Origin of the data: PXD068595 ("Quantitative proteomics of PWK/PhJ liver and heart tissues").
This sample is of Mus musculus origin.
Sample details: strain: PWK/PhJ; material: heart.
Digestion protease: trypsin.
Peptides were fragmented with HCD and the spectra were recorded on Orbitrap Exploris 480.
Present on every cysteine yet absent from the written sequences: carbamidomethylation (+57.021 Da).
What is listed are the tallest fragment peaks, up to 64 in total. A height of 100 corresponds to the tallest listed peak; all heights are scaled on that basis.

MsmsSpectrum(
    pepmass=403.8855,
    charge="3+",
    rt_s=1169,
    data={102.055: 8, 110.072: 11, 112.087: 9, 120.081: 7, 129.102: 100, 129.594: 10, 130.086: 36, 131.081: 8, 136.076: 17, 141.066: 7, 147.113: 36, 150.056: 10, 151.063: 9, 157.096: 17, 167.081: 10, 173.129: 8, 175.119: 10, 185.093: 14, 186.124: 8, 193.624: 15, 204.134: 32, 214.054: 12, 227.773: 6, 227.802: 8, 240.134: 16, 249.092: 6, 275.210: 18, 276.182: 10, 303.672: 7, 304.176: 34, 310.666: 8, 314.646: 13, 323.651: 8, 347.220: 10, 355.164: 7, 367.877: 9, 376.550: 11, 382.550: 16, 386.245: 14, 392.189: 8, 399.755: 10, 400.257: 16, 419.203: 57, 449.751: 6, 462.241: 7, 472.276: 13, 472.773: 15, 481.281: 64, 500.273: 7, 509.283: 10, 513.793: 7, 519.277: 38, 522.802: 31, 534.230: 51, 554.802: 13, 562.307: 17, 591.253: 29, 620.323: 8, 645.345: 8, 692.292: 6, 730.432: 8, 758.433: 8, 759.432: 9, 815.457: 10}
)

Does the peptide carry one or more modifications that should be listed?
Yes. Mods: oxidation on M2.

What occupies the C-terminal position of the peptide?
Lysine, symbol K.

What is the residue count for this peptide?
Peptide length = 10 residues.

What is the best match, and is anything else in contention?
* TM[+15.9949]YNRKPVGK 99%

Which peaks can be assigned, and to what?
Imm-R-NH3: 112.09
y1-H2O: 129.10
y1-NH3: 130.09
Imm-Y: 136.08
y1: 147.11
b2-CH4SO: 185.09
y2-H2O: 186.12
y2: 204.13
b2: 249.09
prec-CH4SO+++: 382.55
y7++: 399.76
y4: 400.26
y8-NH3++: 472.77
y8++: 481.28
y9-CH4SO++: 522.80
y9++: 554.80
internal-YNRK: 562.31

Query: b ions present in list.
b2.

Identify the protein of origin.
NADH dehydrogenase [ubiquinone] flavoprotein 2, mitochondrial (Ndufv2, Q9D6J6), residues 119 to 128.